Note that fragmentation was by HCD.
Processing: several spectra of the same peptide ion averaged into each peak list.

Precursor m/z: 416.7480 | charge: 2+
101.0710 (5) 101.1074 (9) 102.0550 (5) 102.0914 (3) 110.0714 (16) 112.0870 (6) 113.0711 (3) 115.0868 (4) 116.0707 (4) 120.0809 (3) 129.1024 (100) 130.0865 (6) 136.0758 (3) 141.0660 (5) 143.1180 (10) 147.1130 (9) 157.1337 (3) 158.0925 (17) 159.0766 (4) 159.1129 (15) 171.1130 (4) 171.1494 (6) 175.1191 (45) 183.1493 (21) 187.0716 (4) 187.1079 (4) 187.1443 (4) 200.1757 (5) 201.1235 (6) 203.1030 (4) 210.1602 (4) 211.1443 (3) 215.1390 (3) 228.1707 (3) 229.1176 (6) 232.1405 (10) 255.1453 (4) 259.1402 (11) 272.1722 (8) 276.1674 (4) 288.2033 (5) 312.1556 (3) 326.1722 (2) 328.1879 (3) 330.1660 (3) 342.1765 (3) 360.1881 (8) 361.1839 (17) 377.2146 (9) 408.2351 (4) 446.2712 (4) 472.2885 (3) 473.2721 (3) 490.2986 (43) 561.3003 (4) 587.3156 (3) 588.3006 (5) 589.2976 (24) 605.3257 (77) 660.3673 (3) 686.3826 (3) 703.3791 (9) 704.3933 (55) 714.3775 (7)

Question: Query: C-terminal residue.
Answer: R, that is, arginine.

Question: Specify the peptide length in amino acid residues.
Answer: The peptide is 7 residues long.

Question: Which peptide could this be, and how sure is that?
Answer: KVDLTTR - 0.99

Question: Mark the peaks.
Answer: a1 101.1074; imm(R-NH3) 112.0870; y1-NH3 158.0925; y1 175.1191; int(LT-CO) 187.1443; a2 200.1757; int(DL-CO) 201.1235; int(TT) 203.1030; b2-H2O 210.1602; b2-NH3 211.1443; int(LT) 215.1390; b2 228.1707; int(DL) 229.1176; y2-NH3 259.1402; y2 276.1674; int(DLT-H2O) 312.1556; b3-NH3 326.1722; int(VDL) 328.1879; int(DLT) 330.1660; y3-NH3 360.1881; y3 377.2146; precursor-NH3^2 408.2351; y4-H2O 472.2885; y4-NH3 473.2721; y4 490.2986; y5-H2O 587.3156; y5-NH3 588.3006; y5 605.3257; y6-H2O 686.3826; y6 704.3933

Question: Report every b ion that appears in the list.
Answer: b2.

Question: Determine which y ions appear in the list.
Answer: y1, y2, y3, y4, y5 and y6.

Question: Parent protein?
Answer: Ribosome maturation factor RimM (rimM, P0A7X6), residues 166 to 172.

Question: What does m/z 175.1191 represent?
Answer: At m/z 175.1191 the ion is y1, which denotes the last residue (R), charge 1+.